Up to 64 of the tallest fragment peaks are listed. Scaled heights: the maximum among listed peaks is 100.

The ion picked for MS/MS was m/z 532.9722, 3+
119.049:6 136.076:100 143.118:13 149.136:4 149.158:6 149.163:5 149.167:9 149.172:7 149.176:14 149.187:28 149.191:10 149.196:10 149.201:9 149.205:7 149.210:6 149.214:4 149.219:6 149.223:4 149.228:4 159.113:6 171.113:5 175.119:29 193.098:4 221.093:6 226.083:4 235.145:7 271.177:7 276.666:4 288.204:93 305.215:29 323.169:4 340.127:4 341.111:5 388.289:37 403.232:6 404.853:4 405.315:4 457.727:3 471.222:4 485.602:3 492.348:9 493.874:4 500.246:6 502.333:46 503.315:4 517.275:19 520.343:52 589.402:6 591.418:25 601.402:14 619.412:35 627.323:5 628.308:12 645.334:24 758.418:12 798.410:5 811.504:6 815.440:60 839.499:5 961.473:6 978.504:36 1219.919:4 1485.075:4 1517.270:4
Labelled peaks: 175.119 y1; 288.204 y2; 403.232 y3; 517.275 y4; 645.334 y5; 323.169 y5++; 758.418 y6; 815.440 y7; 978.504 y8; 520.343 b2; 619.412 b3; 839.499 b5; 271.177 y2-NH3; 500.246 y4-NH3; 627.323 y5-H2O; 628.308 y5-NH3; 798.410 y7-NH3; 961.473 y8-NH3; 502.333 b2-H2O; 503.315 b2-NH3; 601.402 b3-H2O; 405.315 a1; 492.348 a2; 591.418 a3; 811.504 a5; 143.118 int(GL-CO); 171.113 int(GL); 193.098 int(YG-CO); 221.093 int(YG); 471.222 int(LQND); 136.076 Y immonium; 305.215 tag ion
Potential peptides: {"K[+304.2071]SVYGLQNDIR": "probable, 85%", "[+304.2071]-KSVYGLQNDIR": "outside chance, 15%"}
Modifications: a TMTpro tag on K1; Theoretical neutral mass: 1595.8956 Da; Precursor error: -0.5 ppm; Intensity explained: 74%; Bonds covered: 9 of 10; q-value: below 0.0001; Protein's organism: Mus musculus

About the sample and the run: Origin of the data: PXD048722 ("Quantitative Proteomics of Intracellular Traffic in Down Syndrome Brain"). In terms of species, the sample is from Mus musculus. The sample: strain: Ts65Dn x B6C3F1 offspring; material: cerebral cortex synaptic fraction; extract: Triton-insoluble synaptic fraction. The protein sample was treated with trypsin for digestion. Which instrument? Orbitrap Fusion.